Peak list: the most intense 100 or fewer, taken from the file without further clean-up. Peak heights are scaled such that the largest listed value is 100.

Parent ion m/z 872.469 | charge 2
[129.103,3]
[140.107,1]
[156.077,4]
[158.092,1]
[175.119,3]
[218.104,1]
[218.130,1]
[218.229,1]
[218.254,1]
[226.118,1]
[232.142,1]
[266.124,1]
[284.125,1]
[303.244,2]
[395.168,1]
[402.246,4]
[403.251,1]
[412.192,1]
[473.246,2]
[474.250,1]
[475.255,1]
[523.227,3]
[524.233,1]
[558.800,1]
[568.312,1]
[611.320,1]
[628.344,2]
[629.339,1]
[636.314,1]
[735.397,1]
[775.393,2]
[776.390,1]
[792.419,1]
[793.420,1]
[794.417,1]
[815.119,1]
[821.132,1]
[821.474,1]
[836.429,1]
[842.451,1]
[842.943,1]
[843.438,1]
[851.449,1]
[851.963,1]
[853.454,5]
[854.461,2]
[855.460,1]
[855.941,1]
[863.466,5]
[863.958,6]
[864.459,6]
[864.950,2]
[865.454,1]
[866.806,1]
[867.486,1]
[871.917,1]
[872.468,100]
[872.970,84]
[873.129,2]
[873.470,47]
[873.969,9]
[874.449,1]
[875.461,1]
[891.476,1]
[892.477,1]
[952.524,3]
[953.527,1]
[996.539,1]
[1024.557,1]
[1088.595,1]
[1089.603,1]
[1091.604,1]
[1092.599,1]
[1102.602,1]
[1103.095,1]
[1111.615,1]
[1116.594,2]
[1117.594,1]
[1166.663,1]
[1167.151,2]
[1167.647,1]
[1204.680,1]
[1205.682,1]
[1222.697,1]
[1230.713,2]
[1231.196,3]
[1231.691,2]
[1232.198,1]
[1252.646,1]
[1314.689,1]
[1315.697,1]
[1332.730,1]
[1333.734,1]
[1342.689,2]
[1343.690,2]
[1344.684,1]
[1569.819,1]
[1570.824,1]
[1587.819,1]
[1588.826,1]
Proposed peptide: (ac)-SQHQLRVPQPEGLGR [99%]
Modified residues: acetylation on the N-terminus
Theoretical neutral mass: 1742.9176 Da
Share of listed intensity explained: 87%
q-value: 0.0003
Protein match: Isoform 4 of Plectin (PLEC, Q15149-4)
Location: 2-16
Organism: Homo sapiens
Residues the ladder does not order: S1-H3, P8-Q9, P10-E11, G12-L13
Ions assigned:
158.09	y1-NH3
175.12	y1
226.12	internal-PQ
232.14	y2
266.12	internal-QH
284.13	internal-PEG
395.17	b3
402.25	y4
403.25	y4 M+1
523.23	b4
524.23	b4 M+1
558.80	b9^2
611.32	y6-NH3
628.34	y6
636.31	b5
735.40	y13-NH3^2
775.39	b6-NH3
776.39	b6-NH3 M+1
792.42	b6
793.42	b6 M+1
794.42	b6 M+2
836.43	y8-NH3
853.45	y8
854.46	y8 M+1
855.46	y8 M+2
863.47	parent-H2O^2
863.96	parent-NH3^2
864.46	parent-NH3^2 M+1
872.47	parent^2
872.97	parent^2 M+1
873.47	parent^2 M+2
873.97	parent^2 M+3
874.45	b7-NH3
891.48	b7
892.48	b7 M+1
952.52	y9
953.53	y9 M+1
1088.60	a9
1089.60	a9 M+1
1091.60	y10-NH3
1092.60	y10-NH3 M+1
1116.59	b9
1117.59	b9 M+1
1204.68	y11-NH3
1205.68	y11-NH3 M+1
1314.69	a11
1315.70	a11 M+1
1332.73	y12-NH3
1333.73	y12-NH3 M+1
1342.69	b11
1343.69	b11 M+1
1344.68	b11 M+2
1569.82	b14
1570.82	b14 M+1

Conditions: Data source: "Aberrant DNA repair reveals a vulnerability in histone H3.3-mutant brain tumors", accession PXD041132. The specimen is from Homo sapiens. Proteolytic enzyme: trypsin. MS instrument: Q Exactive HF | fragmentation: HCD.